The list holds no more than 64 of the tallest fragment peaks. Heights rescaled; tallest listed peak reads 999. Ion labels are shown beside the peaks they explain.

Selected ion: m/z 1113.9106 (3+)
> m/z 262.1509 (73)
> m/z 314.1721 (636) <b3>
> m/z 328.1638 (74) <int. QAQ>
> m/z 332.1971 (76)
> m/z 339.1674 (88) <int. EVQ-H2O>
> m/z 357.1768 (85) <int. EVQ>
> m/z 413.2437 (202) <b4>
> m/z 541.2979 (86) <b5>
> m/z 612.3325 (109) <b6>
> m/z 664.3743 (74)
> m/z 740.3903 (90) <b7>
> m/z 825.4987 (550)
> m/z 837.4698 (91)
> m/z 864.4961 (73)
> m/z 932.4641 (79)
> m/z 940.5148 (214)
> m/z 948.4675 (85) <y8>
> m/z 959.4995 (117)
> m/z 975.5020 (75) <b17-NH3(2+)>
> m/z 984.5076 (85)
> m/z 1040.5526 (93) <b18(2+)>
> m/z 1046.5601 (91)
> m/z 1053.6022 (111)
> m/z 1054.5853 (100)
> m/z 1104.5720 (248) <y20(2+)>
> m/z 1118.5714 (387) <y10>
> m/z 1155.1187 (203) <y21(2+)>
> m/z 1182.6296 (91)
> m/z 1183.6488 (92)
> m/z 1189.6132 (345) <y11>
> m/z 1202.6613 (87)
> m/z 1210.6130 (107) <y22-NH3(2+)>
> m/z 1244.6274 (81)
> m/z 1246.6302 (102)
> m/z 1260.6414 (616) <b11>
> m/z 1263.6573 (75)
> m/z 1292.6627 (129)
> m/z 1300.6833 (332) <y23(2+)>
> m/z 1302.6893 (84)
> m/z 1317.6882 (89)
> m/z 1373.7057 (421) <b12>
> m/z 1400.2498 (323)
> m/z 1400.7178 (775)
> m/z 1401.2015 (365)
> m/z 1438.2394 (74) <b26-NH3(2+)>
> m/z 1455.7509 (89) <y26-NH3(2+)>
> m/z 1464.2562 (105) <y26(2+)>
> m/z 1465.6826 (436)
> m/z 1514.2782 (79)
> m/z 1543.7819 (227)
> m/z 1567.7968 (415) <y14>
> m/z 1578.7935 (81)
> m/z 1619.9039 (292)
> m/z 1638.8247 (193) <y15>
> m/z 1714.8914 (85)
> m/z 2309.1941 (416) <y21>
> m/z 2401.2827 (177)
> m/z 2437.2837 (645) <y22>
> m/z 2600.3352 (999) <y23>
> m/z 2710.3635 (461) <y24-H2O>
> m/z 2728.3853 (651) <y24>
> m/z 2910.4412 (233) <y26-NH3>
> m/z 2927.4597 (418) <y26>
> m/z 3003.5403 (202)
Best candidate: ALEVQAQYQTQLQSLAH(cam)LAAGLEEELSSVR
Probability correct: 0.70
Other candidates: another sequence or form - 0.30
Precursor neutral mass: 3338.710 Da

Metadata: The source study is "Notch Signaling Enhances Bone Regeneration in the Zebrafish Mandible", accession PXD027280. The sample is from Danio rerio. Conditions of this sample: material: regenerating mandible tissue. The digest was prepared with trypsin. These spectra were measured on Q Exactive HF. Peaks come from MaxQuant's processed lists, in which most multiply charged fragments are given as 1+.